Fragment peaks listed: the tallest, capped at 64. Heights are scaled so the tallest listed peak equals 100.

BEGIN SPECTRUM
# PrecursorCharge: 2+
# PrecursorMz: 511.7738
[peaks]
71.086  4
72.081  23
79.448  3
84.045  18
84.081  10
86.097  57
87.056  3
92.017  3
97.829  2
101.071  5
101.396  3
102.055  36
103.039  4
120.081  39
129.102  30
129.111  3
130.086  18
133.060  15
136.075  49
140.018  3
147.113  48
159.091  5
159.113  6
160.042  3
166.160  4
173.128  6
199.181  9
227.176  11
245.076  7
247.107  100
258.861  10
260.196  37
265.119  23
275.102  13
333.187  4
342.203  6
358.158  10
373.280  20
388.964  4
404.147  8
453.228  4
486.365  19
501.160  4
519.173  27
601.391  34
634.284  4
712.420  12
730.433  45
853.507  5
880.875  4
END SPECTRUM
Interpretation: EYEDLLLK
Confidence in the match: 99%
Also possible: none
PTMs: none
Matched intensity: 67%
Backbone bonds with an ion: 6 of 7
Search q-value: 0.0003
Protein match: Protein involved in gliding motility SprA (SAMN05444388_101261, A0A1M5G5I4)
Precursor neutral mass: 1021.533 Da
Order not fixed by the main ion series: E1-Y2
Peak identities:
- 84.045: imm(E-H2O)
- 84.081: imm(K-NH3)
- 86.097: imm(L/I)
- 102.055: a1
- 129.102: y1-H2O
- 130.086: y1-NH3
- 136.075: imm(Y)
- 147.113: y1
- 199.181: internal LL-CO
- 227.176: internal LL
- 245.076: internal ED
- 260.196: y2
- 265.119: a2
- 275.102: b2-H2O
- 342.203: internal DLL
- 358.158: internal EDL
- 373.280: y3
- 404.147: b3-H2O
- 486.365: y4
- 519.173: b4-H2O
- 601.391: y5
- 712.420: y6-H2O
- 730.433: y6

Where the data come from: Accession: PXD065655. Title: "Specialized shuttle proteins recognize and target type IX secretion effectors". The material is from Flavobacterium johnsoniae. Recorded for this sample: strain: CJ1827 (streptomycin-resistant derivative of ATCC 17061); material: cell lysate; medium: Casitone Yeast Extract (CYE); extract: anti-GFP co-immunoprecipitation after DSSO cross-linking. Enzyme used for proteolysis: trypsin. The spectra were recorded on Q Exactive Plus. Charge deconvolution was applied to those fragments whose charge was readable.